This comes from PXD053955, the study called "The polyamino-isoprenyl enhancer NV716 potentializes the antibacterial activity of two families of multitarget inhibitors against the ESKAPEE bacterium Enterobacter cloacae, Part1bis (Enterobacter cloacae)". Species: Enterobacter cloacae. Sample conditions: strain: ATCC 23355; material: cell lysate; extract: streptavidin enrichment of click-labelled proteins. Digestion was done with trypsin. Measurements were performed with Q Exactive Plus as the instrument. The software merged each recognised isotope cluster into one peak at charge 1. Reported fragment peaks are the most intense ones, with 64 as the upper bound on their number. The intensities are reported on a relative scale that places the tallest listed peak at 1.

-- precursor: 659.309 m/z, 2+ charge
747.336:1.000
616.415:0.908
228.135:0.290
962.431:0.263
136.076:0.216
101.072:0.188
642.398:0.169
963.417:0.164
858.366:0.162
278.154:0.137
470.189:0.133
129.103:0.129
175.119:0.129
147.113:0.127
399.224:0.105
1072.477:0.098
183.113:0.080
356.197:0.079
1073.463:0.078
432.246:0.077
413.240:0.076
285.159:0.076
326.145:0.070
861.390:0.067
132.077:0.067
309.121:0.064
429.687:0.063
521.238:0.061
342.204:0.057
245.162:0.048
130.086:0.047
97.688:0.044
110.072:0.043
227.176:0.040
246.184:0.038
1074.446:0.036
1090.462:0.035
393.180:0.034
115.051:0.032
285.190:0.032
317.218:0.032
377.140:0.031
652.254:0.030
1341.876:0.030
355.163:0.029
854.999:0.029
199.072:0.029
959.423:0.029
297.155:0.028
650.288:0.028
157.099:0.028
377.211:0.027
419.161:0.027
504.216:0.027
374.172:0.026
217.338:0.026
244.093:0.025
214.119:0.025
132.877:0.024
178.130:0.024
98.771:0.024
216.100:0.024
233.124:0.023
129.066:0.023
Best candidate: AGVQSQPEQDMK - 0.99
Elemental formula: C53H88N16O21S
Monoisotopic mass: 1316.6031 Da
Matched intensity: 50%
Backbone bonds with an ion: 9 of 11
Neutral mass: 1316.603 Da
Matched peaks:
* 747.336 = y6+
* 228.135 = b3+
* 962.431 = y8+
* 101.072 = a2+
* 858.366 = y7-NH3+
* 278.154 = y2+
* 470.189 = internal-PEQD
* 129.103 = y1-H2O+
* 147.113 = y1+
* 1072.477 = y9-H2O+
* 356.197 = b4+
* 1073.463 = y9-NH3+
* 429.687 = y7-NH3++
* 521.238 = y4+
* 130.086 = y1-NH3+
* 393.180 = y3+
* 355.163 = internal-QPE
* 650.288 = y5+
* 157.099 = internal-GV
* 504.216 = y4-NH3+
* 374.172 = y6++
* 244.093 = internal-QD
* 216.100 = internal-QS
* 129.066 = b2+